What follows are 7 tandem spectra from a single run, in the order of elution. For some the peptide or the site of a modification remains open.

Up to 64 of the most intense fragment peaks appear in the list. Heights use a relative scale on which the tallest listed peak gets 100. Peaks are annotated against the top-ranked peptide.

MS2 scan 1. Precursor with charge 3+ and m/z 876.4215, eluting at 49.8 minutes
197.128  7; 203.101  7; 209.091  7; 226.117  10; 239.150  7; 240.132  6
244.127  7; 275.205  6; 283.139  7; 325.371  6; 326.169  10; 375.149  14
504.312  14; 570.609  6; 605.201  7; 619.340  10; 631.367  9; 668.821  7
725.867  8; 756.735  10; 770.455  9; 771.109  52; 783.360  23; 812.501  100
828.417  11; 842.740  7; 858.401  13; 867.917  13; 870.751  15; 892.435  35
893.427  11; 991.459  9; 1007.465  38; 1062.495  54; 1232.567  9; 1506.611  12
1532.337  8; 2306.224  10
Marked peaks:
275.205,y2 +KK
504.312,y4 +TQ
619.340,y5 +D
892.435,y8 +GTD
1007.465,y9 +N(+0.98)
668.821,y12 2+ +SNK
203.101,b2 +TT
375.149,b4 +GD
828.417,b8
1062.495,b10 +FS
867.917,b16 2+
1232.567,y11-NH3
326.169,int(PVE)
Proposed peptide: TTGDKPVEFSDLSNKN(+0.98)GTDDTQKK via the M+1 peak
P(correct): 90%
Runners-up: none close
Neutral mass: 2626.243 Da (M+1 peak)

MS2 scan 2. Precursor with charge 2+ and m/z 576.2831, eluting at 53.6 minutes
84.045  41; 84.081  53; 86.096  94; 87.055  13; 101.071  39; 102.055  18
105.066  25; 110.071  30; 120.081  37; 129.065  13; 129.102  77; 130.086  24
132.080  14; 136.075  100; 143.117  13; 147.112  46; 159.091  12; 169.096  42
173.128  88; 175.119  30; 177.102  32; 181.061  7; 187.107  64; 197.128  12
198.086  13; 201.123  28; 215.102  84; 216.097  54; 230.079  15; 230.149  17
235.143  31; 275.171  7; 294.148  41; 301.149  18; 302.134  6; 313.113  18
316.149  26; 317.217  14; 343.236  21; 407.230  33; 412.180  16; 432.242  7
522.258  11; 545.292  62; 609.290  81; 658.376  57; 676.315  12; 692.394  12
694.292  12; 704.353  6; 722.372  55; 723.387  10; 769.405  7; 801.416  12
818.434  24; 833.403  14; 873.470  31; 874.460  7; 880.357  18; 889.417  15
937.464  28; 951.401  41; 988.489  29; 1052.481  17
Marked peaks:
147.112,y1 +K
317.217,y3 +GI
432.242,y4 +N(+0.98)
676.315,y6 +DE
889.417,y8 +NV
1052.481,y9 +Y
129.102,y1-H2O
130.086,y1-NH3
235.143,a2
84.045,imm E-H2O
84.081,imm K-NH3
86.096,imm L/I
87.055,imm N
102.055,imm E
136.075,imm Y
Proposed peptide: VYNVDEN(+0.98)GIK
P(correct): 90%
Runners-up: none close
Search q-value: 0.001 | Neutral mass: 1150.552 Da

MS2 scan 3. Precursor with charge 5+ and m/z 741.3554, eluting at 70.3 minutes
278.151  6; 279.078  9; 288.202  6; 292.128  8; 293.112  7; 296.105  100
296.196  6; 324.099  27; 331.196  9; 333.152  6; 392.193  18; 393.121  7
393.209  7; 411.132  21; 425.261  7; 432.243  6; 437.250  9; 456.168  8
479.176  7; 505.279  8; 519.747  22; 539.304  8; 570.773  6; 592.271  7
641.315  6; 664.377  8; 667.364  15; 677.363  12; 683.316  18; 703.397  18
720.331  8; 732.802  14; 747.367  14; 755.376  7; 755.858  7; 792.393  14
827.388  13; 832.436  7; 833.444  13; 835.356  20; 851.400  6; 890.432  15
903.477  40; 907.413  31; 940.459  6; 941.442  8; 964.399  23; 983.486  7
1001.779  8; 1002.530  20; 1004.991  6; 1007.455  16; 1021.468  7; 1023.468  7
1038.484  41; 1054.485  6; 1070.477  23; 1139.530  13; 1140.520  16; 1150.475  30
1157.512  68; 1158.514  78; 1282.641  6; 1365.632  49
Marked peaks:
288.202,y2 +IR
425.261,y3 +H
539.304,y4 +N
667.364,y5 +Q
827.388,y6 +C(+57.02)
941.442,y7 +N
1038.484,y8 +P
519.747,y8 2+
1139.530,y9 +T
1365.632,y11 +PE
683.316,y11 2+
747.367,y12 2+ +K
1023.468,y16 2+
1007.455,y24 3+
1021.468,y8-NH3
437.250,b4-H2O
664.377,b6-H2O
456.168,int(PDQD)
Proposed peptide: QVINLNPDQDKLN(+0.98)YC(+57.02)TYQKPETPNC(+57.02)QNHIR via the M+1 peak
P(correct): 45%
Runners-up: QVINLNPDQDKLNYC(+57.02)TYQKPETPNC(+57.02)QNHIR via the M+2 peak - 25%; QVINLNPDQ(+0.98)DKLNYC(+57.02)TYQKPETPNC(+57.02)QNHIR via the M+1 peak - 10%; QVINLN(+0.98)PDQDKLNYC(+57.02)TYQKPETPNC(+57.02)QNHIR via the M+1 peak - 5%
The 1 Da shift has two readings: isotope or deamidation.
Neutral mass: 3701.741 Da (M+1 peak)

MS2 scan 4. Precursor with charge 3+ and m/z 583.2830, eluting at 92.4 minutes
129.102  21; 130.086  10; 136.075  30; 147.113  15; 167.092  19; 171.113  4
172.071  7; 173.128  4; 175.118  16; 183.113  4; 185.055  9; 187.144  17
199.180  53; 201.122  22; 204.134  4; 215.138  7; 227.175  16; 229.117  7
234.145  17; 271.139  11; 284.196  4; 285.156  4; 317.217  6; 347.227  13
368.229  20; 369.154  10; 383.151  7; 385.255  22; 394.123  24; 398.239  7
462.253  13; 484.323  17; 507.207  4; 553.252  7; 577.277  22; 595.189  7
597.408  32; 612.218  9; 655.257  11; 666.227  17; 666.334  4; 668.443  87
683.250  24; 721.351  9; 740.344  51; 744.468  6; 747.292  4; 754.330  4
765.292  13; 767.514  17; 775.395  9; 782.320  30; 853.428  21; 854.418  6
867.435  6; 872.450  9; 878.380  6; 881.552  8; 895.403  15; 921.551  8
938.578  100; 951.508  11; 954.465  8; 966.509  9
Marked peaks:
147.113,y1 +K
234.145,y2 +S
347.227,y3 +L
462.253,y4 +D
577.277,y5 +D
740.344,y6 +Y
853.428,y7 +I
966.509,y8 +I
612.218,b5
683.250,b6 +A
782.320,b7 +V
895.403,b8 +I
129.102,y1-H2O
130.086,y1-NH3
595.189,b5-NH3
666.227,b6-NH3
765.292,b7-NH3
383.151,b7-NH3 2+
878.380,b8-NH3
655.257,a6
754.330,a7
284.196,int(AVI)
394.123,int(YDD)
507.207,int(IYDD)
136.075,imm Y
Proposed peptide: DNGMH(+57.02)AVIIYDDLSK
P(correct): 50%
Runners-up: DNGM(+57.02)HAVIIYDDLSK - 15%; D(+57.02)NGMHAVIIYDDLSK - 5%
Too few site-determining ions to place the modification firmly.
Neutral mass: 1746.827 Da

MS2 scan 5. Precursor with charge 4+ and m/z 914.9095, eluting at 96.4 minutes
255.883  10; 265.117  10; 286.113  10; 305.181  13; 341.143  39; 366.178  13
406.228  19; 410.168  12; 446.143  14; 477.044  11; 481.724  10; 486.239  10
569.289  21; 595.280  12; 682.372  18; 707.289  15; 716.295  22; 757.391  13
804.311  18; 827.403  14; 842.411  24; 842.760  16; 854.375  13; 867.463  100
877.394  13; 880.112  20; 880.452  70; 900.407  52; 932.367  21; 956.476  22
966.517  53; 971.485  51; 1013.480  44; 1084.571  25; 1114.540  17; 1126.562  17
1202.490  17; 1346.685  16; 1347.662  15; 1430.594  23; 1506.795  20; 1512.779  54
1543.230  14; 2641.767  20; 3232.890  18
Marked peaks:
305.181,y3 +ASK
406.228,y4 +T
569.289,y5 +Y
682.372,y6 +I
867.463,y8 +GQ
966.517,y9 +V
1506.795,y14
804.311,b7
932.367,b8 +Q
1430.594,b13
707.289,b13-NH3 2+
341.143,int(PQD)
Proposed peptide: EGHDYTTQQGQNALC(+57.02)GGN(+0.98)GC(+57.02)PQDSLVGQIYTASK via the M+1 peak
P(correct): 50%
Runners-up: EGHDYTTQQGQNALC(+57.02)GGNGC(+57.02)PQDSLVGQIYTASK via the M+2 peak - 35%
The 1 Da shift has two readings: isotope or deamidation.
Neutral mass: 3655.609 Da (M+1 peak)

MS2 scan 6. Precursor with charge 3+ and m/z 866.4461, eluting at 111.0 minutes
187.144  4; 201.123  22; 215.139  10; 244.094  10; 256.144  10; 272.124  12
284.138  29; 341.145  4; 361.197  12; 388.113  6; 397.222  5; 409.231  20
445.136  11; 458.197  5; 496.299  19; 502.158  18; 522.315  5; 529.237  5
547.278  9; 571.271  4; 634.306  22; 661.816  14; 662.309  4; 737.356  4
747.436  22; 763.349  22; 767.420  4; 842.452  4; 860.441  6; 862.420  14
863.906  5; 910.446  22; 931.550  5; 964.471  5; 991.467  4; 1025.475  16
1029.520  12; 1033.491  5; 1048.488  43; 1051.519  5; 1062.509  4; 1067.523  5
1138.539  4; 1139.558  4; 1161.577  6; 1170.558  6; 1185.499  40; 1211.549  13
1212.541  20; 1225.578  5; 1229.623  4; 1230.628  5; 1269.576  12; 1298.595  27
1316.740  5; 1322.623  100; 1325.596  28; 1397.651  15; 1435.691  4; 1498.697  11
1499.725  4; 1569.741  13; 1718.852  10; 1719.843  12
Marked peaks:
409.231,y3 +PHR
522.315,y4 +L
747.436,y6 +PQ
964.471,y8 +GC(+57.02)
1051.519,y9 +S
1138.539,y10 +S
1225.578,y11 +S
1322.623,y12 +P
661.816,y12 2+
1435.691,y13 +I
1718.852,y15 +PW
201.123,b2 +SL
1161.577,b10
1033.491,y9-H2O
860.441,parent-NH3 3+
272.124,int(PSS)
397.222,int(PWI)
1719.843,y15 isotope
Proposed peptide: SLLTTQSFPWIPSSSGC(+57.02)PQLPHR via the M+1 peak
P(correct): 90%
Runners-up: none close
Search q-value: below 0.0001 | Neutral mass: 2596.316 Da (M+1 peak)

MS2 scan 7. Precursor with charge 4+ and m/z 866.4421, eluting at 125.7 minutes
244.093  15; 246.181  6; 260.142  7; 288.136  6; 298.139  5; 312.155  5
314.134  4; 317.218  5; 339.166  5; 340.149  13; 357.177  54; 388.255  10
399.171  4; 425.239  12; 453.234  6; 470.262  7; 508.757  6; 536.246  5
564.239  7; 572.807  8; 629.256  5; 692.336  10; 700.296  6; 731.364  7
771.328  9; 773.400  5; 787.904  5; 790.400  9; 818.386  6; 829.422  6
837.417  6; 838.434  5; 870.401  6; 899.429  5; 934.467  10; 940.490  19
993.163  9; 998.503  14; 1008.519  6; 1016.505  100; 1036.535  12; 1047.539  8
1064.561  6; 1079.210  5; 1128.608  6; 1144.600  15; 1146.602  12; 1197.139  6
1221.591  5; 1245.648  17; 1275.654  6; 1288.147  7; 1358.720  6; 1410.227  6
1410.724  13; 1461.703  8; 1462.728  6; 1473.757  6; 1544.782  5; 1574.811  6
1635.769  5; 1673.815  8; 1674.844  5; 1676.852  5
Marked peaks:
246.181,y2 +VK
317.218,y3 +A
388.255,y4 +A
1016.505,y9
508.757,y9 2+
1144.600,y10 +K
572.807,y10 2+
1245.648,y11 +T
1358.720,y12 +L
1473.757,y13 +D
1544.782,y14 +A
837.417,y15 2+ +E
1064.561,y19 2+
1128.608,y20 2+ +K
1197.139,y21 2+ +H
1410.227,y25 2+
940.490,y25 3+
998.503,y26 3+ +C(+71.04)
1079.210,y28 3+ +EL
357.177,b3 +LNE
470.262,b4 +L
870.401,b7 +C(+71.04)PE
339.166,b3-H2O
340.149,b3-NH3
453.234,b4-NH3
244.093,int(NE)
260.142,int(LC(+71.04)-CO)
288.136,int(LC(+71.04))
298.139,int(PEA)
314.134,int(PES)
564.239,int(PEAEH)
629.256,int(PESWE)
692.336,int(PEAEHK)
700.296,int(PESWEA)
1410.724,y25 2+ isotope
Proposed peptide: LNELC(+71.04)PEAEHKLEIVEADLTKPESWEAAVK
P(correct): 75%
Runners-up: none close
Neutral mass: 3461.739 Da

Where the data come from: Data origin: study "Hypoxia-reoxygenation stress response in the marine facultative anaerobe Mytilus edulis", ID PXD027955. The sample under study is from Mytilus edulis. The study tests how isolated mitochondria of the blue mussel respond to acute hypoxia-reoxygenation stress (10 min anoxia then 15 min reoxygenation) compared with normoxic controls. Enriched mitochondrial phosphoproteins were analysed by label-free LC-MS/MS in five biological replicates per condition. Digestion was done with trypsin. What were the spectra measured on? Q Exactive.